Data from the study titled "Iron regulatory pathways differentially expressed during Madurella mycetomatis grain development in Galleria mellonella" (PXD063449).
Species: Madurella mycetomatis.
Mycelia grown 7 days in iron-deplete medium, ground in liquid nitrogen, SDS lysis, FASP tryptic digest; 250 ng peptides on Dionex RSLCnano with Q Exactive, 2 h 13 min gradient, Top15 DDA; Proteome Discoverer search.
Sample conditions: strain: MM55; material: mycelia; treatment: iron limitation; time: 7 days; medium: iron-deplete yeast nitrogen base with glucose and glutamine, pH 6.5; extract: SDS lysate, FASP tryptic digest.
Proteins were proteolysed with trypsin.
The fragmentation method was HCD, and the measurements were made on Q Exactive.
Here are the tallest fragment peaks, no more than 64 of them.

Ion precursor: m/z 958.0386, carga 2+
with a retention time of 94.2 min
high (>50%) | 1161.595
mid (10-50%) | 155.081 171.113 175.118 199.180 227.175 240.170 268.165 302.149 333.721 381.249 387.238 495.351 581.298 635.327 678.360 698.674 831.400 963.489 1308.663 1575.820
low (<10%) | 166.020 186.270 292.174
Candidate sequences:
* LIIPGIFPTGIDFEQVR | 0.90
Mods: none
Precursor mass error: +0.6 ppm
Bond coverage: 7 of 16
Taxon: Madurella mycetomatis
Order taken from the database: P4-I6, P8-T9, G10-D12, F13-V16
Peak labels: internal PG (155.08) | internal GI (171.11) | y1 (175.12) | a2 (199.18) | b2 (227.18) | internal IPG (268.17) | internal IIPG (381.25) | y10++ (581.30) | y5 (678.36) | y8 (963.49) | y10 (1161.60) | y11 (1308.66) | y14 (1575.82)